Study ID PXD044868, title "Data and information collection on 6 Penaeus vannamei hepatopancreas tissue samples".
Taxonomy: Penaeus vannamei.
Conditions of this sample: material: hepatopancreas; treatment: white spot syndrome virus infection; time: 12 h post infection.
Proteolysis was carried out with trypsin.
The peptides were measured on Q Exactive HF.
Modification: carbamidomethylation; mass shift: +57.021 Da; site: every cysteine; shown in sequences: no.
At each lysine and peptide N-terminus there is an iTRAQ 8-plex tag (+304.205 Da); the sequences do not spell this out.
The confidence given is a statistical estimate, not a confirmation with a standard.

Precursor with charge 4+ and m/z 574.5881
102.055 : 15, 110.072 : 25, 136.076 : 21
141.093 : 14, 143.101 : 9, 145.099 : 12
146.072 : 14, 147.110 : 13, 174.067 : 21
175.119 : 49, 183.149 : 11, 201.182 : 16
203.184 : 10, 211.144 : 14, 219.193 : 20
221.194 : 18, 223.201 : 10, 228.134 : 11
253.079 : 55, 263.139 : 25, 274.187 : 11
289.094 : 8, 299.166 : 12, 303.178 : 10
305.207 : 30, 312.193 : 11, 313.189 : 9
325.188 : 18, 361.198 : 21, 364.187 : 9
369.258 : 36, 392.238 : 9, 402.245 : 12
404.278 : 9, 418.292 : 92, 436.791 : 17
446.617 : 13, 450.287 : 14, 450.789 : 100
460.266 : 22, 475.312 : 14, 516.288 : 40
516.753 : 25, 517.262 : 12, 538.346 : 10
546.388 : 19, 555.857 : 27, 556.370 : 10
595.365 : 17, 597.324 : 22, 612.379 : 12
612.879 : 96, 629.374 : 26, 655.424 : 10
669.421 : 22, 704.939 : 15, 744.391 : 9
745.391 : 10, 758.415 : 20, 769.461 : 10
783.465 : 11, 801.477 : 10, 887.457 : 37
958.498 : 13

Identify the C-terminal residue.
That is arginine (R).

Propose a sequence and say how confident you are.
KYPINLAEEINVQR (0.99)

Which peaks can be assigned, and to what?
E immonium: 102.055
Y immonium: 136.076
y1: 175.119
y2: 303.178
PIN internal: 325.188
b1++: 369.258
y3: 402.245
b2++: 450.789
y4: 516.288
b4++: 555.857
b5++: 612.879
y5: 629.374
b6++: 669.421
b7++: 704.939
y6: 758.415
b8++: 769.461
y7: 887.457
y8: 958.498

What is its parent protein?
Hemolymph clottable protein (C7M84_016267, A0A423SNP0), residues 118 to 131; number of other genes with the same peptide: 2.

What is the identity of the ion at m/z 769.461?
Assignment for m/z 769.461: b8++, i.e. the first 8 residues (KYPINLAE), charge 2+.

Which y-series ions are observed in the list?
y1, y2, y3, y4, y5, y6, y7 and y8.

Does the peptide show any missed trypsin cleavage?
After K1; 1 in total.